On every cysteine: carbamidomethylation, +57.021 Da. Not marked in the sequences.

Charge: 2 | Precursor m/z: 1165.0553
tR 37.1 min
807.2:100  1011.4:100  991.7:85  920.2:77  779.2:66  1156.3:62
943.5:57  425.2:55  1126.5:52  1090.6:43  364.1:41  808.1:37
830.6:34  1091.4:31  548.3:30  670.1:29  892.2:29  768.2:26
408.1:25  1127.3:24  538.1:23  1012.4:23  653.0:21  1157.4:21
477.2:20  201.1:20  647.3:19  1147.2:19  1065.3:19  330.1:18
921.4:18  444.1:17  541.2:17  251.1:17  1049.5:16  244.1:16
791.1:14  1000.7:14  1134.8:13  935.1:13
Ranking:
* AEENPEHIAVIDNETEISYR	99%
PTMs: none
Elemental formula: C99H153N27O38
Monoisotopic mass: 2328.0870 Da
Cleavages seen: 13 of 19
From protein: Plipastatin synthase subunit A (ppsA, P39845)
Residues: 1508-1527
Organism: Bacillus subtilis
Stretches of unproven order: A1-E2, A9-V10, N13-E14, T15-E16, S18-R20
Peaks accounted for:
ion	m/z
b2+	201.1
b3+	330.1
y3-NH3+	408.1
y3+	425.2
b4+	444.1
y4+	538.1
b5+	541.2
b6-NH3+	653.0
b6+	670.1
y6+	768.2
a7+	779.2
b7+	807.2
b7+ 13C	808.1
y14++	830.6
a8+	892.2
b8+	920.2
b8+ 13C	921.4
y16++	943.5
y17++	1000.7
y8+	1011.4
y8+ 13C	1012.4
y18++	1065.3
b10+	1090.6
b10+ 13C	1091.4
y9+	1126.5
y9+ 13C	1127.3
precursor-H2O++	1156.3

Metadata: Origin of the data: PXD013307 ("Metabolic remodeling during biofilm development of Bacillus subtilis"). Organism(s): Bacillus subtilis subsp. subtilis NCIB 3610 = ATCC 6051 = DSM 10. Sample conditions: strain: NCIB 3610; material: pellicle biofilm cells; time: 28 h. The protein sample was treated with trypsin for digestion. Fragmentation: HCD. Fragment m/z values are accurate only to about 0.5.